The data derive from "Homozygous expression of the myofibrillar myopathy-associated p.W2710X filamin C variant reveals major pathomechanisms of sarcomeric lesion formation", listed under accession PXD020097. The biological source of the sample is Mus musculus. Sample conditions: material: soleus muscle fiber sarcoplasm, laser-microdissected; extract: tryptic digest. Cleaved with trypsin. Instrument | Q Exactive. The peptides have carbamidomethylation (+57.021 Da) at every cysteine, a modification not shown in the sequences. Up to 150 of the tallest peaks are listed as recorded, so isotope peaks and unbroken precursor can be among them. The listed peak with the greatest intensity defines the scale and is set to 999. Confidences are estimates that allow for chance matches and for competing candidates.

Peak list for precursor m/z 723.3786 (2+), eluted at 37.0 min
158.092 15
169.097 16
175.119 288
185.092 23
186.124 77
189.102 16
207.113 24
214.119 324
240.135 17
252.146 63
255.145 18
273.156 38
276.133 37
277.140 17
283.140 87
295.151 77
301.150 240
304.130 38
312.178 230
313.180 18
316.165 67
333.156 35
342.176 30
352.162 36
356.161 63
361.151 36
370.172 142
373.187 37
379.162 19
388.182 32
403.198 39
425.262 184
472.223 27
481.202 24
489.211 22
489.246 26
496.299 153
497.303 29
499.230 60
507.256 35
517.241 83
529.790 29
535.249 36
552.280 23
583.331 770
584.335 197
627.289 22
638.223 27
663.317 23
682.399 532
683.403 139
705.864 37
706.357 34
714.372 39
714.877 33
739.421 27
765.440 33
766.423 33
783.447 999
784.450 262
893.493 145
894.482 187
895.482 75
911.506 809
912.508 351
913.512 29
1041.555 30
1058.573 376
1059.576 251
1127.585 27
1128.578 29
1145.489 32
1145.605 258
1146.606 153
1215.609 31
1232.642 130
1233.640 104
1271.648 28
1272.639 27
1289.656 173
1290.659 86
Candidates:
1. K[Formyl]GSSFQTVSALHR (confidence 85%)
2. [Formyl]-KGSSFQTVSALHR (confidence 5%)
The peaks do not settle the modification site.
Mods: formylation on K1
Precursor mass error: +0.3 ppm
Matched intensity: 90%
Precursor neutral mass: 1444.743 Da
Ion assignments, taking the likeliest candidate: 158.092: y1-NH3, 175.119: y1, 186.124: a2, 214.119: b2, 273.156: a3, 276.133: internal FQ, 283.140: b3-H2O, 295.151: y2-NH3, 301.150: b3, 312.178: y2, 313.180: y2 13C, 370.172: b4-H2O, 379.162: internal GSSF, 388.182: b4, 425.262: y3, 496.299: y4, 497.303: y4 13C, 507.256: a5, 517.241: b5-H2O, 529.790: y9²⁺, 535.249: b5, 583.331: y5, 584.335: y5 13C, 682.399: y6, 683.403: y6 13C, 714.372: precursor-H2O²⁺, 714.877: precursor-H2O²⁺ 13C, 765.440: y7-H2O, 766.423: y7-NH3, 783.447: y7, 784.450: y7 13C, 893.493: y8-H2O, 894.482: y8-NH3, 895.482: y8-NH3 13C, 911.506: y8, 912.508: y8 13C, 913.512: y8 13C2, 1041.555: y9-NH3, 1058.573: y9, 1059.576: y9 13C, 1127.585: y10-H2O, 1128.578: y10-NH3, 1145.605: y10, 1146.606: y10 13C, 1215.609: y11-NH3, 1232.642: y11, 1233.640: y11 13C, 1271.648: b12, 1289.656: y12, 1290.659: y12 13C